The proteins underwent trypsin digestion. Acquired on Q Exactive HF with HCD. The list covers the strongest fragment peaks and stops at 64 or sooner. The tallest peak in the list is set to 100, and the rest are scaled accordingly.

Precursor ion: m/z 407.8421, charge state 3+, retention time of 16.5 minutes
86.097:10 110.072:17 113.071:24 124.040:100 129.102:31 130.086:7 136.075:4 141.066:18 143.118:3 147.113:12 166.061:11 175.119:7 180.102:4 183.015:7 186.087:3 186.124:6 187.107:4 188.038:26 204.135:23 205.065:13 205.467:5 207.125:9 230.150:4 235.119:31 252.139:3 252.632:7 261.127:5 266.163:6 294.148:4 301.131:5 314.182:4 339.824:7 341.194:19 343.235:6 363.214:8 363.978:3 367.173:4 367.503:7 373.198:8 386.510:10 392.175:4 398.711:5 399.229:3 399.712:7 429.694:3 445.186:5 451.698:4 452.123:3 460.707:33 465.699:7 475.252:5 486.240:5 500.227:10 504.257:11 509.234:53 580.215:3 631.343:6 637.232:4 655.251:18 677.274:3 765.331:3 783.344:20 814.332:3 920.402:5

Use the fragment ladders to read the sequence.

The neutral mass calculated from the precursor m/z 407.8421 and charge 3+ is 1220.504 Da.

y ladder as read from the C-terminus, with water plus a proton (19.018) as the base:
y1 147.113: +128.095 = K
y2 204.135: +57.022 = G
y3 341.194: +137.059 = H
y4 504.257: +163.063 = Y
y5 655.251: +150.994 = C(+47.98)
y6 783.344: +128.093 = K
y7 920.402: +137.058 = H
What remains between the final y ion and the whole peptide (MH+)? 301.11 = possibly D + W (order not shown)

The steps fix <gap 301.11>HKC[Trioxidation]YHGK, where a mass stands for residues that they leave open.

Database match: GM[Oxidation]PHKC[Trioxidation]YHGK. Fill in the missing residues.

The gap of 301.11 is GM[Oxidation]P, calculated 301.110.
Peptide mass: 1220.507 Da (calculated).

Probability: 0.90
Explained peaks:
- Imm-H, 110.07
- y1-H2O, 129.10
- y1-NH3, 130.09
- Imm-Y, 136.08
- b2-CH4SO, 141.07
- y1, 147.11
- y2-H2O, 186.12
- y2-NH3, 187.11
- y2, 204.14
- b2, 205.07
- y4 2+, 252.63
- y8 3+, 339.82
- y3, 341.19
- int PHK, 363.21
- parent-CH4SO 3+, 386.51
- y6 2+, 392.18
- int C[Trioxidation]YH, 452.12
- y7 2+, 460.71
- y4, 504.26
- y8 2+, 509.23
- int HKC[Trioxidation]Y, 580.22
- y5, 655.25
- int PHKC[Trioxidation]Y, 677.27
- y6, 783.34
- int PHKC[Trioxidation]YH, 814.33
- y7, 920.40